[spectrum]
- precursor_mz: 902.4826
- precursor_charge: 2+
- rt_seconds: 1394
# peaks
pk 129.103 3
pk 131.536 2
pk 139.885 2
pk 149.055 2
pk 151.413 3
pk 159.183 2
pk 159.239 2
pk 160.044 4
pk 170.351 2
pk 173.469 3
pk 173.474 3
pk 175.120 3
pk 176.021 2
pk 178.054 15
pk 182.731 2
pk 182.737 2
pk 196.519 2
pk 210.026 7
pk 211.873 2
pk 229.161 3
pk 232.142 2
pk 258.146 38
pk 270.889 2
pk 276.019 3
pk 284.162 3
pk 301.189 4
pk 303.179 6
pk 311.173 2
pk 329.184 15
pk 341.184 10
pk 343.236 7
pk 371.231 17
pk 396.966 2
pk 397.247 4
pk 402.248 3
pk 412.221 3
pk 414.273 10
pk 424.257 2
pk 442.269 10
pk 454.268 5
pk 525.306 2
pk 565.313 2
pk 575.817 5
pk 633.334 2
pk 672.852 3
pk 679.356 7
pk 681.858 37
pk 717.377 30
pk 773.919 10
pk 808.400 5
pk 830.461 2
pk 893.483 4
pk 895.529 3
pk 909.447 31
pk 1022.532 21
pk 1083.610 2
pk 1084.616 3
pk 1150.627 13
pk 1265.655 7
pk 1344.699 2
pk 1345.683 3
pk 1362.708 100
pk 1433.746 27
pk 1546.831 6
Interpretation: SGIIAPDKITENYVAGR
Match confidence: secure, 99%
Calculated monoisotopic mass: 1802.9527 Da; Precursor mass error: -1.1 ppm; Cleavages seen: 15 of 16; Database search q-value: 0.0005; Protein match: 3-isopropylmalate dehydratase large subunit (leuC, Q1Q122); Residues: 232-248; Taxon: Kuenenia stuttgartiensis; Precursor neutral mass: 1802.951 Da; Order taken from the database: S1-G2
What each peak is: y12 at 1362.708, b3 at 258.146, y12 2+ at 681.858, y8 at 909.447, y13 2+ at 717.377, y13 at 1433.746, y9 at 1022.532, b4 at 371.231, y10 at 1150.627, internal PDK at 341.184, a5 at 414.273, b5 at 442.269, y14 2+ at 773.919, y6 at 679.356, y11 at 1265.655, a4 at 343.236, y14 at 1546.831, y3 at 303.179, y7 at 808.400, y10 2+ at 575.817, internal PDKI at 454.268, p-H2O 2+ at 893.483, y12-NH3 at 1345.683, b9 at 895.529, y1 at 175.120, internal APDK at 412.221, y12-H2O 2+ at 672.852, y4 at 402.248, b5-H2O at 424.257, y11 2+ at 633.334, y2 at 232.142, y5 at 565.313, y15 2+ at 830.461, y12-H2O at 1344.699

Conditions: The sample under study is from Candidatus Kuenenia stuttgartensis. Recorded for this sample: run type: fraction series; strain: CSTR1; material: cell extract; extract: size exclusion fraction F17 (0.5 mL); fraction: F17. The protease used was trypsin. MS/MS on Orbitrap Fusion, fragmentation by HCD.